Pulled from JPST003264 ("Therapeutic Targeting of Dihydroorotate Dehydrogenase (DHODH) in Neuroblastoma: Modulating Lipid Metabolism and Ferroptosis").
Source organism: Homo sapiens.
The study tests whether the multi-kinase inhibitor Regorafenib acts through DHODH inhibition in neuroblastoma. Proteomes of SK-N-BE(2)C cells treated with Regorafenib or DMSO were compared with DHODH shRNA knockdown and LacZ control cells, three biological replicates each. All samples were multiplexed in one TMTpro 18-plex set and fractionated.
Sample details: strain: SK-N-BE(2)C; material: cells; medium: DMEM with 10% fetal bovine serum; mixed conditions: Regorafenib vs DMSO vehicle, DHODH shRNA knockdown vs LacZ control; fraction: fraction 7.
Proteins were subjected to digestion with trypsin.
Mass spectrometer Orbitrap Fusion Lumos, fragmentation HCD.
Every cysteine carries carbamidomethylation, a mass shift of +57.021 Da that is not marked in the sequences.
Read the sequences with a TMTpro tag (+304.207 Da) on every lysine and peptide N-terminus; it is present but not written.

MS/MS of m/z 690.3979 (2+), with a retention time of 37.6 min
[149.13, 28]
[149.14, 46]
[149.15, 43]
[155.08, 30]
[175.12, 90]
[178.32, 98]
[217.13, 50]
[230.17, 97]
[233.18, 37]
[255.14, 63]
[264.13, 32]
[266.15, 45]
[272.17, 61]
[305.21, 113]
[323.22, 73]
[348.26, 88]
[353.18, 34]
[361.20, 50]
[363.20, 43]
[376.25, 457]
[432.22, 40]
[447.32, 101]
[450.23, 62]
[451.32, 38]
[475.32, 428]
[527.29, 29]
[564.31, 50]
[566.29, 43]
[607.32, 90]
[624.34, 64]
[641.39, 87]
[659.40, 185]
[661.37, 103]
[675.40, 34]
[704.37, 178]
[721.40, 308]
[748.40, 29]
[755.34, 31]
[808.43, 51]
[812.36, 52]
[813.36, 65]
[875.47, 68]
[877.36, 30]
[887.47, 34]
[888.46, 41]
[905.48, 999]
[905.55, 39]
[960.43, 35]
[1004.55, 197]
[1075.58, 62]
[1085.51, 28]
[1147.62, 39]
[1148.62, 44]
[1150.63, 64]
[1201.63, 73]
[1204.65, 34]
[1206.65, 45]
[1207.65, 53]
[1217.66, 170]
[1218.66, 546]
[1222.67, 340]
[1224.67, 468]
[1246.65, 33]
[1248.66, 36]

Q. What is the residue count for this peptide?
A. 11 amino acid residues.

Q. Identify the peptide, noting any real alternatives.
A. AVPSPPPASPR
Confidence: very strong
Other contenders: none in contention

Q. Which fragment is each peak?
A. 175.12 -> y1; 272.17 -> y2; 527.29 -> y5; 624.34 -> y6; 721.40 -> y7; 361.20 -> y7^2; 808.43 -> y8; 905.48 -> y9; 1004.55 -> y10; 376.25 -> b1; 475.32 -> b2; 659.40 -> b4; 255.14 -> y2-17; 607.32 -> y6-17; 704.37 -> y7-17; 887.47 -> y9-18; 888.46 -> y9-17; 641.39 -> b4-18; 348.26 -> a1; 447.32 -> a2; 266.15 -> PPA internal; 353.18 -> PPAS internal; 363.20 -> PPPA internal; 450.23 -> PPPAS internal; 305.21 -> cleaved tag

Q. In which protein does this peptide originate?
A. Serine protease HTRA2, mitochondrial (HTRA2, O43464), residues 134 to 144.

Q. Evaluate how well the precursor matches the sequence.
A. The calculated m/z comes out at 690.4019, for an error of -5.9 ppm.

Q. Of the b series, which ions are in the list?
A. b1, b2 and b4.